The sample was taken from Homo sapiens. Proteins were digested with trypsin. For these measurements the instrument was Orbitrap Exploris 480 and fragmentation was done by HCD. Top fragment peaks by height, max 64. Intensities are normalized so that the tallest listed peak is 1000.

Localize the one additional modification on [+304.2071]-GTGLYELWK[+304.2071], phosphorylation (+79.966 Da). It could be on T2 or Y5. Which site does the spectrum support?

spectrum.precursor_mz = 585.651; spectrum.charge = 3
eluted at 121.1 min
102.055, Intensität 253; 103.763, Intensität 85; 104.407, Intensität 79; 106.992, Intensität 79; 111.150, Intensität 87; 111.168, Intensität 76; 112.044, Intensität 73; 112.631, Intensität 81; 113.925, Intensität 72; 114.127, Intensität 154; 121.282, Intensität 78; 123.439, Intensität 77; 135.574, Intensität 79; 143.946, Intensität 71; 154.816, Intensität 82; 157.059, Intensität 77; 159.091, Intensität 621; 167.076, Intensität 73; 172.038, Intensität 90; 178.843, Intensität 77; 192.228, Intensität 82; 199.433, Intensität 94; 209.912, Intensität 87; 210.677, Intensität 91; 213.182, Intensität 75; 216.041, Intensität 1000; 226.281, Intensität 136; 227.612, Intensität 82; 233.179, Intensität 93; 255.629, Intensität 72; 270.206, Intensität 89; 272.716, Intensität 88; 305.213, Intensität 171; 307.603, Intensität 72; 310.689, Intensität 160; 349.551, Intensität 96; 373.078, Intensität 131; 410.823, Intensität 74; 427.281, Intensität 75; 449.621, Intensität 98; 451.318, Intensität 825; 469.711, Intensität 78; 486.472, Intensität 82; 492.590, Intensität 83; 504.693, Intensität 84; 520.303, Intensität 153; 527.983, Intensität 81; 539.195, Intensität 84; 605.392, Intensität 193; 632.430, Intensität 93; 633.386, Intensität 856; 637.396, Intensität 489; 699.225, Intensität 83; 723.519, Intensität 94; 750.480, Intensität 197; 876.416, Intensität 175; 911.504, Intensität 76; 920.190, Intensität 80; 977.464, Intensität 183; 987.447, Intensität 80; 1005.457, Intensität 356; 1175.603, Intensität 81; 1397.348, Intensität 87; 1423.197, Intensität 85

Evidence: b3 at 520.303 and b4 at 633.386. Fits Y5. Does not fit T2. Site: Y5. Peptide: [+304.2071]-GTGLY[+79.9663]ELWK[+304.2071].

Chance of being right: 0.99
Annotation: 102.055 is imm(E), 159.091 is imm(W), 216.041 is imm(Y(ph)), 305.213 is cleaved tag, 310.689 is y2-NH3++, 451.318 is y1, 520.303 is b3, 605.392 is a4, 633.386 is b4, 637.396 is y2, 750.480 is y3, 876.416 is b5, 977.464 is a6, 987.447 is b6-H2O, 1005.457 is b6